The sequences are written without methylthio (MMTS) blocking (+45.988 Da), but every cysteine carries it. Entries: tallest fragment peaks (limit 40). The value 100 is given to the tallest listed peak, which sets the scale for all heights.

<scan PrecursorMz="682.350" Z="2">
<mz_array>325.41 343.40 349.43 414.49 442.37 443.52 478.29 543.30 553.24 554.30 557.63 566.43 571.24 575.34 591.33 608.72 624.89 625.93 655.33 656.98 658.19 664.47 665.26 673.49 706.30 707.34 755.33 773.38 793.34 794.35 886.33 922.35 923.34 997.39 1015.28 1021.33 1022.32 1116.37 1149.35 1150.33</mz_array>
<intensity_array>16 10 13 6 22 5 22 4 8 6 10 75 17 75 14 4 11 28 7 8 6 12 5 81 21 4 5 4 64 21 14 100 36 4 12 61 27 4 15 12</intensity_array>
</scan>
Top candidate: LTQVESDLETTK
Match probability: 0.99
PTMs: none | Theoretical neutral mass: 1362.6878 Da | Explained intensity: 89% | Bonds covered: 10 of 11
Peaks accounted for: b3 (343.40) | y3 (349.43) | b4 (442.37) | b4 13C (443.52) | y4 (478.29) | a5 (543.30) | b5-H2O (553.24) | y10-H2O++ (566.43) | b5 (571.24) | y10++ (575.34) | y5 (591.33) | y11++ (625.93) | precursor-H2O++ (673.49) | y6 (706.30) | y6 13C (707.34) | b7-H2O (755.33) | b7 (773.38) | y7 (793.34) | y7 13C (794.35) | b8 (886.33) | y8 (922.35) | y8 13C (923.34) | b9-H2O (997.39) | b9 (1015.28) | y9 (1021.33) | y9 13C (1022.32) | b10 (1116.37) | y10 (1149.35) | y10 13C (1150.33)

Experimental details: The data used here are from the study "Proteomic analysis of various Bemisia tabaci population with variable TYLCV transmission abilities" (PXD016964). This sample is of Bemisia tabaci origin. Whole-body proteomes of nine laboratory-reared whitefly populations from two cryptic species (MEAM1 and MED) differing in their ability to transmit Tomato yellow leaf curl virus were compared. The aim was to find insect and bacterial symbiont proteins associated with efficient virus transmission, with three biological and three technical replicates per population. Experimental condition: material: whole adult insects; medium: cotton seedlings. The digest was prepared with trypsin. Mass spectrometer used: LTQ Orbitrap Velos. The fragment scans are low resolution (about ±0.5 m/z).